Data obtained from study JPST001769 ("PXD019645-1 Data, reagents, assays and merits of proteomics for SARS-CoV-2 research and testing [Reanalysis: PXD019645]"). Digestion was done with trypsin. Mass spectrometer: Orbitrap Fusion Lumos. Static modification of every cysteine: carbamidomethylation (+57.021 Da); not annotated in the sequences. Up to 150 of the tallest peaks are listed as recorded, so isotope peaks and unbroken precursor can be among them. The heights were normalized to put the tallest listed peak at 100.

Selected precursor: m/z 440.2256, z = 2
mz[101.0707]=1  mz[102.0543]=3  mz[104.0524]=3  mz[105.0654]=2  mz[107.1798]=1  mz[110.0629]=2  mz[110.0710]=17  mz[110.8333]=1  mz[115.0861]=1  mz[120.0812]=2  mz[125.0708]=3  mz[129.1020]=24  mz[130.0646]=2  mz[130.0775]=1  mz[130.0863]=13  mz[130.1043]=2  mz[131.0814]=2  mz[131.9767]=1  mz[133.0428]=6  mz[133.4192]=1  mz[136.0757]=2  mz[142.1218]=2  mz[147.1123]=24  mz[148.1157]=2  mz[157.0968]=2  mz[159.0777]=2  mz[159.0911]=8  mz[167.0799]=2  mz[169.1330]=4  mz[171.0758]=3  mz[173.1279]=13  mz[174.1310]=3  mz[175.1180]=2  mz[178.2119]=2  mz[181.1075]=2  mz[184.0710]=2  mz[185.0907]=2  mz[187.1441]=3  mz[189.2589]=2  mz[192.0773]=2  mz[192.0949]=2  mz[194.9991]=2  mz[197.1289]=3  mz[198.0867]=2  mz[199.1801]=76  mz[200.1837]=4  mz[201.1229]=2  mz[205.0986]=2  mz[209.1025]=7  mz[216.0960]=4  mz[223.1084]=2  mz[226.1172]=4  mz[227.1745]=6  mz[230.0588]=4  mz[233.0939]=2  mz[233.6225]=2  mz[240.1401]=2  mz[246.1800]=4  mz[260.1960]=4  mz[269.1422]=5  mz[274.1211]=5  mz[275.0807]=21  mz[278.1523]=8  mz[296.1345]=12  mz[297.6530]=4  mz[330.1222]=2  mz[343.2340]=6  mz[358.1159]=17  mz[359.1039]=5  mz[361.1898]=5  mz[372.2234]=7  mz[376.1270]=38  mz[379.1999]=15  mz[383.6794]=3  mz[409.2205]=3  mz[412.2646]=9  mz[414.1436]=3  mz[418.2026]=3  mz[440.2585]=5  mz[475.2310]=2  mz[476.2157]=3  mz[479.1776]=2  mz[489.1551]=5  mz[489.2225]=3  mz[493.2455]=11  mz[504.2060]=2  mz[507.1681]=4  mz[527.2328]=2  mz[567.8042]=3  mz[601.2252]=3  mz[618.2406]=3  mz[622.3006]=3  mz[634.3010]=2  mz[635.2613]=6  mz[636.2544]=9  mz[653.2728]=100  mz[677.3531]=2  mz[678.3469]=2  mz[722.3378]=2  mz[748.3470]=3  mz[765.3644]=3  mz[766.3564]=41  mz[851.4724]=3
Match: LICNTMK
Match confidence: 99%
Molecular formula: C36H66N10O11S2 | Matched intensity: 64% | Order taken from the database: none
Annotated peaks:
mz,ion
653.2728,y5
199.1801,a2
766.3564,y6
376.1270,internal CNT
129.1020,y1-H2O
147.1123,y1
275.0807,internal CN
358.1159,internal CNT-H2O
379.1999,y3
130.0863,y1-NH3
493.2455,y4
278.1523,y2
133.0428,immonium C(cam)
227.1745,b2
635.2613,y5-H2O
274.1211,internal IC
361.1898,y3-H2O
216.0960,internal NT
200.1837,a2 isotope
507.1681,internal CNTM
476.2157,y4-NH3
104.0524,immonium M
748.3470,y6-H2O
383.6794,y6++
475.2310,y4-H2O
148.1157,y1 isotope
233.0939,internal TM
205.0986,internal TM-CO
198.0867,internal NT-H2O